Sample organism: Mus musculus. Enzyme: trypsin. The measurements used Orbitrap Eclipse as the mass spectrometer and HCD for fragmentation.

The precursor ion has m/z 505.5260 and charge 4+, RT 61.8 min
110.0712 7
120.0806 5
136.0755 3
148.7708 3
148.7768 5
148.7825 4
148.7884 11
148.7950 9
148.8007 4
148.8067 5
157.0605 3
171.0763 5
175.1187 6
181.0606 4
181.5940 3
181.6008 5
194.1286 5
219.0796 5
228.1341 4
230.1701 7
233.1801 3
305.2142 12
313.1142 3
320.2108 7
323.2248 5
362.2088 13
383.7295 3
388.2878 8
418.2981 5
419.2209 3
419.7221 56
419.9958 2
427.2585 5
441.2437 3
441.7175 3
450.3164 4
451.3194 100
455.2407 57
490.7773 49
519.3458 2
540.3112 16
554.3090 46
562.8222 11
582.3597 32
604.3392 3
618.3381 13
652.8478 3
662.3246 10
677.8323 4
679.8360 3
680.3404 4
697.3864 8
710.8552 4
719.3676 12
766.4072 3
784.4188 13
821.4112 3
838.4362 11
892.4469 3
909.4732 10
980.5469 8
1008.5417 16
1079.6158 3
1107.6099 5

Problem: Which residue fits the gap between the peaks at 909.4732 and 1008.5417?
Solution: The spacing comes out at 99.0685. That corresponds to valine (V), residue mass 99.0684.

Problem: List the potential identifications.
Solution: (+304.21)-RFDDAVVQSDMK(+304.21)
Estimated probability: 99%

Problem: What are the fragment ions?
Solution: 120.0806 is imm. F, 228.1341 is int. VQ, 305.2142 is tag ion, 362.2088 is b3^2, 419.7221 is b4^2, 451.3194 is y1, 455.2407 is b5^2, 554.3090 is b7^2, 582.3597 is y2, 618.3381 is b8^2, 652.8478 is b9-H2O^2, 697.3864 is y3, 710.8552 is b10-NH3^2, 719.3676 is b10^2, 766.4072 is y4-H2O, 784.4188 is y4, 821.4112 is b4-NH3, 838.4362 is b4, 892.4469 is b5-NH3, 909.4732 is b5, 980.5469 is a6, 1008.5417 is b6, 1079.6158 is a7, 1107.6099 is b7

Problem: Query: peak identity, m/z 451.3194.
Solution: m/z 451.3194 is labelled y1, which refers to the last residue (K), charge 1+.

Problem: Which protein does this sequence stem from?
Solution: Heat shock cognate 71 kDa protein (Hspa8, P63017), residues 77 to 88.

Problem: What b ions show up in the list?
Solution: b3, b4, b5, b6, b7, b8 and b10.